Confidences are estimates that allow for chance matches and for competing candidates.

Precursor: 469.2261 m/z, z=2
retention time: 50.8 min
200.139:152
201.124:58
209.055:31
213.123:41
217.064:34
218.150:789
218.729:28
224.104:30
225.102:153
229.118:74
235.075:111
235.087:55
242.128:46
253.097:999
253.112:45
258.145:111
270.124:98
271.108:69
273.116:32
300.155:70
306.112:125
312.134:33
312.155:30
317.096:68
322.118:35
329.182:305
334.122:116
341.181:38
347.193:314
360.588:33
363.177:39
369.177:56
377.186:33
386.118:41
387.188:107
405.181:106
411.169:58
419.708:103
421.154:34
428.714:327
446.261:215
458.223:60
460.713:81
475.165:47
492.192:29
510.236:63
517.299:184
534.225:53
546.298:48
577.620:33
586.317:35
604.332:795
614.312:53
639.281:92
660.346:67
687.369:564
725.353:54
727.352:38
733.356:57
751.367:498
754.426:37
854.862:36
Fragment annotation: 218.150 = y2+ +AK, 347.193 = y3+ +E, 446.261 = y4+ +V, 517.299 = y5+ +A, 604.332 = y6+ +S, 751.367 = y7+ +M(ox), 334.122 = b2+ +WM(ox), 421.154 = b3+ +S, 492.192 = b4+ +A, 200.139 = y2-H2O+, 201.124 = y2-NH3+, 329.182 = y3-H2O+, 586.317 = y6-H2O+, 687.369 = y7-CH4SO+, 733.356 = y7-H2O+, 270.124 = b2-CH4SO+, 460.713 = parent-NH3++, 217.064 = int. M(ox)S-H2O, 229.118 = int. VE, 235.075 = int. M(ox)S, 258.145 = int. SAV, 300.155 = int. AVE, 306.112 = int. M(ox)SA, 387.188 = int. SAVE, 405.181 = int. M(ox)SAV
Peptide candidates: {"WM(ox)SAVEAK": "99%"}
Precursor mass error: +0.2 ppm | Intensity explained: 62% | Protein: ATP-dependent Clp protease proteolytic subunit (clpP, Q8KC73) | Protein positions: 199-206 | Organism: Chlorobaculum tepidum | Stretches of unproven order: A7-K8

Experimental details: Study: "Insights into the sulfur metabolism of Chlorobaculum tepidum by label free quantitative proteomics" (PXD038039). The sample was sourced from Chlorobaculum tepidum TLS. Sample conditions: material: whole cell lysate; time: 40 hours post incubation. Peptides were produced with trypsin as the protease. Fragmentation method: HCD.